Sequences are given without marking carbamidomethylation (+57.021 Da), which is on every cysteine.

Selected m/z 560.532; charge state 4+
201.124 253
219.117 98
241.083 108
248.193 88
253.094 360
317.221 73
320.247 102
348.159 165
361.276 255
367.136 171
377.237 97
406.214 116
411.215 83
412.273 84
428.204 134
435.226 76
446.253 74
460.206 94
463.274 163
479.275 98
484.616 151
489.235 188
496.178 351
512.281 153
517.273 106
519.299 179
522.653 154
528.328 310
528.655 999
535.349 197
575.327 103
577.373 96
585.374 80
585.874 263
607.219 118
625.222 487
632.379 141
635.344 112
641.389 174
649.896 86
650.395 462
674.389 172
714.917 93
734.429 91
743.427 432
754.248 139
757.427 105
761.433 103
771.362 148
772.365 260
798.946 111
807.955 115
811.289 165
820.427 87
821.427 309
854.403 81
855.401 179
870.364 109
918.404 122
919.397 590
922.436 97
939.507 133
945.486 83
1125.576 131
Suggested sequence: DHNEEEGEETGLR(+6)DEK(+4)PIK(+4)
Confidence in the match: high
Other contenders: none close
Modified residues: a heavy SILAC label on R13, a SILAC label on K16 and a SILAC label on K19
Matched intensity: 33%
Bonds covered: 10 of 18
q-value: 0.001
Protein match: Leucine-rich repeat flightless-interacting protein 1 (LRRFIP1, Q32MZ4)
Residues: 497-515
Taxon: Homo sapiens
Precursor neutral mass: 2238.099 Da
Order not shown by the fragments: D1-H2, G11-K16, P17-K19
Peaks accounted for: 253.094 = b2, 361.276 = y3, 367.136 = b3, 496.178 = b4, 535.349 = y9++, 585.874 = y10++, 625.222 = b5, 641.389 = y11-H2O++, 650.395 = y11++, 714.917 = y12++, 734.429 = y13-H2O++, 743.427 = y13++, 798.946 = y14-H2O++, 807.955 = y14++, 811.289 = b7

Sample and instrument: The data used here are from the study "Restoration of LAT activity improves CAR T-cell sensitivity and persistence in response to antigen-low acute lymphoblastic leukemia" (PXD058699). Taxon: Homo sapiens. Sample conditions: strain: Jurkat (CD22BBz CAR clone) co-incubated with NALM6; material: cells; time: 15 min co-incubation; extract: phosphopeptides (TiO2 and Fe-NTA enrichment); fraction: high pH fraction 6. Proteolytic enzyme: trypsin. The mass spectrometer used was Q Exactive HF-X, with HCD as the fragmentation method.